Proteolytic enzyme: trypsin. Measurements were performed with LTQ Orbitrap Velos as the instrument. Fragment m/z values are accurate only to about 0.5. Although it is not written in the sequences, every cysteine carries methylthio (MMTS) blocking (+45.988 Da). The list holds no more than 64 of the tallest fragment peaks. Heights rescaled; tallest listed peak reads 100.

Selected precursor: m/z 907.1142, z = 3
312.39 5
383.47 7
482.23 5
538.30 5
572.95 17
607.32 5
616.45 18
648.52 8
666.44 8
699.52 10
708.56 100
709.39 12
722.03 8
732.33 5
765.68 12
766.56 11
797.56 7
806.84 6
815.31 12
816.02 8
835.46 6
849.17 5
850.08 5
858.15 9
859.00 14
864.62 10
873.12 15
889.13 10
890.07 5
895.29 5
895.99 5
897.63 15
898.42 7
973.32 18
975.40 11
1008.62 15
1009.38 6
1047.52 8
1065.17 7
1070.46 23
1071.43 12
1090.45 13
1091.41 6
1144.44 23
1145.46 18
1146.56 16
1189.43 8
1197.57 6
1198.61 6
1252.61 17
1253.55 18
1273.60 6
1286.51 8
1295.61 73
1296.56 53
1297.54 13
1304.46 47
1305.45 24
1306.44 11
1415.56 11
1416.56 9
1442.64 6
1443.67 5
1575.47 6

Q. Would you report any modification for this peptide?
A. None to report.

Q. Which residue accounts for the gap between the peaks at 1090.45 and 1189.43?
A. The gap is 98.98, which matches valine (V), residue mass 99.07.

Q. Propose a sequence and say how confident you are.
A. KSPDYIATVDVDPSSPSYMQIIHR
Confidence: firm
Next best: none close

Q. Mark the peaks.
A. {"y4+": 538.30, "y5+": 666.44, "y8+": 1047.52, "y9+": 1144.44, "y9++": 572.95, "y10++": 616.45, "y12+": 1415.56, "y12++": 708.56, "y13++": 765.68, "y14++": 815.31, "y15++": 873.12, "y17++": 973.32, "y18++": 1008.62, "y19++": 1065.17, "y22++": 1252.61, "y22+++": 835.46, "b9+": 975.40, "b10+": 1090.45, "b11+": 1189.43, "b12+": 1304.46, "b15+": 1575.47, "b12-H2O+": 1286.51, "y23+++ or y15-NH3++": 864.62, "y9+ M+1": 1145.46, "b12+ M+1": 1305.45, "y12+ M+1": 1416.56}

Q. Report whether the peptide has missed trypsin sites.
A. 1 missed, following K1.

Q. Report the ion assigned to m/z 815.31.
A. The signal at m/z 815.31 corresponds to y14++, namely the last 14 residues (VDPSSPSYMQIIHR), charge 2+.